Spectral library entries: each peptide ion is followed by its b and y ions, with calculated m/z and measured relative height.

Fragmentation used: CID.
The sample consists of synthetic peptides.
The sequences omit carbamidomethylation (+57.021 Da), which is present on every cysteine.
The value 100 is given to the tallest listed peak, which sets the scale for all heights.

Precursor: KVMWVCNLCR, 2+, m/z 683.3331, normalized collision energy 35
228.171 4 b2
335.150 8 y2
359.211 7 b3
361.657 1 y5²⁺
402.698 1 b6²⁺
411.191 1 y6²⁺
448.234 6 y3
504.231 4 y7²⁺
516.262 2 b8²⁺
545.290 15 b4
562.277 14 y4
569.751 7 y8²⁺
596.277 2 b9²⁺
619.286 12 y9²⁺
644.359 22 b5
722.307 73 y5
804.390 7 b6
821.376 77 y6
918.432 2 b7
1007.455 73 y7
1031.516 6 b8
1138.495 100 y8
1191.547 7 b9
1237.564 39 y9

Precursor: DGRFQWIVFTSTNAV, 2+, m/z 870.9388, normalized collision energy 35
303.166 1 y3
329.157 1 b3
404.214 2 y4
452.227 1 b7²⁺
476.225 1 b4
491.246 4 y5
575.296 3 b9²⁺
592.294 9 y6
604.284 9 b5
625.819 2 b10²⁺
669.336 1 b11²⁺
719.859 1 b12²⁺
739.362 33 y7
776.881 7 b13²⁺
784.915 1 y13²⁺
790.363 10 b6
812.399 100 b14²⁺
838.430 22 y8
903.447 32 b7
951.515 5 y9
1002.516 57 b8
1137.594 5 y10
1149.584 28 b9
1250.632 16 b10
1265.652 1 y11
1337.664 4 b11
1412.721 1 y12
1438.711 3 b12
1552.754 1 b13

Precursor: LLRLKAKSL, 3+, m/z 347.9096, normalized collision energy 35
132.102 2 y1
174.118 1 y3²⁺
192.142 1 b3²⁺
209.637 1 y4²⁺
219.134 2 y2
227.175 2 b2
248.684 1 b4²⁺
273.684 1 y5²⁺
312.731 5 b5²⁺
330.226 1 y6²⁺
383.277 2 b3
408.277 18 y7²⁺
412.297 19 b7²⁺
418.266 8 y4
455.813 16 b8²⁺
464.819 100 y8²⁺
496.361 2 b4
546.361 1 y5
624.456 1 b5
659.445 1 y6
695.493 1 b6

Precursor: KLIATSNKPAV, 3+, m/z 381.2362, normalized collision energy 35
118.086 10 y1
178.139 1 b3²⁺
189.123 3 y2
213.657 1 b4²⁺
242.186 2 b2
264.181 24 b5²⁺
264.661 24 y5²⁺
286.176 11 y3
308.177 48 y6²⁺
355.270 23 b3
358.701 13 y7²⁺
364.719 6 b7²⁺
394.219 5 y8²⁺
414.271 11 y4
426.307 20 b4
428.766 6 b8²⁺
450.761 3 y9²⁺
477.293 4 b9²⁺
507.303 13 y10²⁺
512.811 100 b10²⁺
527.355 19 b5
528.314 45 y5
614.387 4 b6
615.346 21 y6
716.394 1 y7
728.430 1 b7
787.431 1 y8
900.515 1 y9

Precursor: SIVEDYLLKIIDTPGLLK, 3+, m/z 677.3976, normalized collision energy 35
201.123 19 b2
260.197 2 y2
264.181 1 y5²⁺
300.192 12 b3
372.219 1 y7²⁺
373.281 2 y3
428.761 26 y8²⁺
429.234 26 b4
430.302 6 y4
485.303 4 y9²⁺
527.355 16 y5
531.297 46 b9²⁺
544.261 6 b5
549.350 32 y10²⁺
605.892 5 y11²⁺
628.403 39 y6
644.382 31 b11²⁺
662.434 11 y12²⁺
701.895 2 b12²⁺
707.325 6 b6
743.430 100 y7
752.419 7 b13²⁺
800.945 1 b14²⁺
820.409 6 b7
829.456 2 b15²⁺
856.514 61 y8
885.998 6 b16²⁺
933.493 24 b8
942.540 4 b17²⁺
969.598 25 y9
1061.588 25 b9
1097.693 1 y10
1174.672 34 b10
1210.777 1 y11
1287.756 1 b11
1402.783 1 b12
1503.830 1 b13

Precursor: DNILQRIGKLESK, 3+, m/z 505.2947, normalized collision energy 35
147.113 1 y1
230.077 39 b2
234.145 34 y2
302.687 1 y5²⁺
331.198 1 y6²⁺
343.161 16 b3
363.187 1 y3
370.706 4 b6²⁺
387.740 1 y7²⁺
427.248 1 b7²⁺
455.759 3 b8²⁺
456.245 8 b4
465.790 15 y8²⁺
476.271 7 y4
519.806 1 b9²⁺
529.819 32 y9²⁺
576.348 6 b10²⁺
584.304 4 b5
586.362 100 y10²⁺
604.366 3 y5
640.870 63 b11²⁺
642.904 67 y11²⁺
661.388 12 y6
684.386 3 b12²⁺
699.925 2 y12²⁺
740.405 5 b6
774.472 3 y7
853.489 5 b7
910.510 4 b8
930.573 1 y8
1038.605 1 b9
1058.632 1 y9
1151.690 1 b10

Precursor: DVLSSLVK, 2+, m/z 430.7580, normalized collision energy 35
147.113 1 y1
215.103 35 b2
246.181 1 y2
267.168 1 y5²⁺
323.710 1 y6²⁺
328.187 7 b3
359.265 1 y3
373.245 1 y7²⁺
415.219 2 b4
446.297 2 y4
502.251 1 b5
533.329 20 y5
615.335 1 b6
646.413 100 y6
714.403 3 b7
745.482 1 y7

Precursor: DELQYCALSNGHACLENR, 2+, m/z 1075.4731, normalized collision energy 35
358.161 3 b3
418.204 8 y3
486.219 3 b4
531.289 12 y4
579.259 1 y10²⁺
649.283 6 b5
671.320 3 y12²⁺
691.319 35 y5
730.317 1 b13²⁺
751.335 7 y13²⁺
762.356 55 y6
809.313 4 b6
810.333 3 b14²⁺
832.867 30 y14²⁺
880.351 13 b7
896.896 11 y15²⁺
899.415 21 y7
931.396 1 b16²⁺
953.438 28 y16²⁺
956.437 43 y8
988.417 1 b17²⁺
993.435 17 b8
1017.960 41 y17²⁺
1070.480 2 y9
1080.467 1 b9
1157.512 100 y10
1194.510 1 b10
1251.531 7 b11
1270.596 41 y11
1341.633 30 y12
1388.590 25 b12
1459.627 22 b13
1501.663 34 y13
1619.658 9 b14
1664.727 12 y14
1732.742 8 b15
1792.785 2 y15
1861.784 12 b16
1975.827 7 b17

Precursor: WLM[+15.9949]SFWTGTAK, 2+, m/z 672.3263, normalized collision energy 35
218.150 2 y2
239.137 1 y5²⁺
300.171 13 b2
319.198 2 y3
332.177 1 y6²⁺
376.219 8 y4
405.711 1 y7²⁺
447.206 16 b3
449.227 1 y8²⁺
477.267 15 y5
522.745 10 y9²⁺
534.238 6 b4
579.287 4 y10²⁺
663.346 100 y6
681.307 3 b5
810.414 10 y7
867.386 4 b6
897.446 42 y8
968.433 3 b7
1025.455 1 b8
1044.482 62 y9
1126.503 1 b9
1157.566 5 y10
1197.540 2 b10

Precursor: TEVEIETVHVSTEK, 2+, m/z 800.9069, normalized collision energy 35
231.098 5 b2
276.155 2 y2
330.166 8 b3
377.203 6 y3
400.219 1 y7²⁺
450.743 1 y8²⁺
459.209 19 b4
464.235 27 y4
515.264 1 y9²⁺
563.304 20 y5
569.293 1 b10²⁺
571.806 20 y10²⁺
572.293 20 b5
636.328 14 y11²⁺
663.333 1 b12²⁺
685.862 67 y12²⁺
700.362 68 y6
701.335 15 b6
727.854 1 b13²⁺
750.383 4 y13²⁺
802.383 1 b7
900.479 56 y8
901.451 9 b8
1029.521 100 y9
1038.510 19 b9
1137.579 34 b10
1142.605 57 y10
1224.611 10 b11
1271.648 34 y11
1325.658 2 b12
1370.716 12 y12
1454.701 7 b13
1499.759 1 y13